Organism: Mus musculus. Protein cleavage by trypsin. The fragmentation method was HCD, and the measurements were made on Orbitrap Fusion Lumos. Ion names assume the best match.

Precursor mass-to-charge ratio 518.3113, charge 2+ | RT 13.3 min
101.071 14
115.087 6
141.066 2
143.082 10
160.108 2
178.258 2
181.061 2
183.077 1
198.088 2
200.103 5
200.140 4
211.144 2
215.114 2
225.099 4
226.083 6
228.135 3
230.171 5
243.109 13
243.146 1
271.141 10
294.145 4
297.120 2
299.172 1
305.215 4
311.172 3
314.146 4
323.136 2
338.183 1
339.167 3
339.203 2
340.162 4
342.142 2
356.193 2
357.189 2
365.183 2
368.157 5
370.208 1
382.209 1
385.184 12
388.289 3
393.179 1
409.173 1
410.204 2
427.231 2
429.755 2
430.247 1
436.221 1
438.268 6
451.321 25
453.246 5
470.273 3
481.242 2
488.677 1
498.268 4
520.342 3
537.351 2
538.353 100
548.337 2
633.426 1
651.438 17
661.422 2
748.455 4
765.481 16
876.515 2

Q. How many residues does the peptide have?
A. Peptide length = 7 residues.

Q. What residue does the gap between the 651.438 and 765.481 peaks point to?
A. A residue mass of 114.043, that of asparagine (N), matches the observed gap of 114.043.

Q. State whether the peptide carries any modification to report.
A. Yes, it is modified: a TMTpro tag on K7.

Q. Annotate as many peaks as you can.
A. 538.353 (y(2)), 451.321 (y(1)), 651.438 (y(3)), 765.481 (y(4)), 101.071 (imm. Q), 243.109 (internal QN), 385.184 (b(4)), 143.082 (b(2)), 271.141 (b(3)), 438.268 (y(5)-H2O^2), 115.087 (a(2)), 368.157 (b(4)-NH3), 200.103 (internal AQ), 200.140 (internal NI-CO), 314.146 (internal AQN), 498.268 (b(5)), 305.215 (whole tag), 748.455 (y(4)-NH3), 228.135 (internal NI), 470.273 (a(5)), 520.342 (y(2)-H2O), 356.193 (internal QNI), 876.515 (y(5)-NH3), 357.189 (a(4)), 215.114 (internal QN-CO), 481.242 (b(5)-NH3), 427.231 (internal AQNI), 633.426 (y(3)-H2O), 243.146 (a(3))

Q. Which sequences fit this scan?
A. AAQNISK[+304.2071] (very high)

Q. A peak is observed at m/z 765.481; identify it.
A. The peak at m/z 765.481 is assigned to y(4), which represents the last 4 residues (NISK), charge 1+.